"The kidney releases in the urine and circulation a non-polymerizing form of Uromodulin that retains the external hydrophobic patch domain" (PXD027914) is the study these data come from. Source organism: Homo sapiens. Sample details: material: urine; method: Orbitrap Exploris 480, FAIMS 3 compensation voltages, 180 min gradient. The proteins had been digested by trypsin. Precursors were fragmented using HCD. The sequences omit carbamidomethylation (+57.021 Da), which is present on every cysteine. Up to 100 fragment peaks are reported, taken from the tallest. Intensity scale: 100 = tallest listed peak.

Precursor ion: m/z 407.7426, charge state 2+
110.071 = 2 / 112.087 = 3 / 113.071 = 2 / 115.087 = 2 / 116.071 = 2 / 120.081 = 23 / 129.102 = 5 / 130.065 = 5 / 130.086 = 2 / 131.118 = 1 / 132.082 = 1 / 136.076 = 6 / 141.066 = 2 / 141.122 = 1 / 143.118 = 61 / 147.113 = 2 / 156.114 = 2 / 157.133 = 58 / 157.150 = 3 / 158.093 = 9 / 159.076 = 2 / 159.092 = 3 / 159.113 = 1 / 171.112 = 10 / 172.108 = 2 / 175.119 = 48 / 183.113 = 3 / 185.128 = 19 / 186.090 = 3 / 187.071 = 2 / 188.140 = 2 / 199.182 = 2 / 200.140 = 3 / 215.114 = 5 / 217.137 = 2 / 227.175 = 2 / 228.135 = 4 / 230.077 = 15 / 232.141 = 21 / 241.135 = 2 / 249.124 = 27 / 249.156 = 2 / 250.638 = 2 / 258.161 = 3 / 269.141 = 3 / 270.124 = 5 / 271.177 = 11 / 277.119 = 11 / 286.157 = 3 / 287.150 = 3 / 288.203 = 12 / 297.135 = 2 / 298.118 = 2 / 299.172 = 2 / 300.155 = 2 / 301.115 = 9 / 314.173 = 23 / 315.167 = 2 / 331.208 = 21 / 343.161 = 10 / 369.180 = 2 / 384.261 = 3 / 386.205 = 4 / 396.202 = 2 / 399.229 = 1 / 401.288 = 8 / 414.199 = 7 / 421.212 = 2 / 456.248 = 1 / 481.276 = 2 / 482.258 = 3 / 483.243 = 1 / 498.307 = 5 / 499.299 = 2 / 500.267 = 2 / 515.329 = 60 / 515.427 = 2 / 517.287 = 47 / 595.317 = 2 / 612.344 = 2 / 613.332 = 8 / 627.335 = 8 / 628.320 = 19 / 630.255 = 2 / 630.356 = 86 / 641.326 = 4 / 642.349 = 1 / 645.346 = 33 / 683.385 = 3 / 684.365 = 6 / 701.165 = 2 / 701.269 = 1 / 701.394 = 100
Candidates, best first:
1. LADNLLR, probability 99%
Modified residues: none
Molecular formula: C35H63N11O11
Calculated mass: 813.4709 Da
Bonds covered: 6 of 6
Protein match: Dipeptidase 1 (DPEP1, P16444)
Species: Homo sapiens
Measured neutral mass: 813.471 Da
Order not shown by the fragments: none
Assignments: 112.087 immonium R-NH3 | 157.133 a2 | 158.093 y1-NH3 | 159.076 AD-CO internal | 175.119 y1 | 185.128 b2 | 187.071 AD internal | 199.182 LL-CO internal | 200.140 NL-CO internal | 227.175 LL internal | 228.135 NL internal | 230.077 DN internal | 271.177 y2-NH3 | 288.203 y2 | 300.155 b3 | 301.115 ADN internal | 343.161 DNL internal | 384.261 y3-NH3 | 386.205 a4 | 399.229 prec-NH3++ | 401.288 y3 | 414.199 b4 | 456.248 DNLL internal | 498.307 y4-NH3 | 515.329 y4 | 612.344 y5-H2O | 613.332 y5-NH3 | 630.356 y5 | 683.385 y6-H2O | 684.365 y6-NH3 | 701.394 y6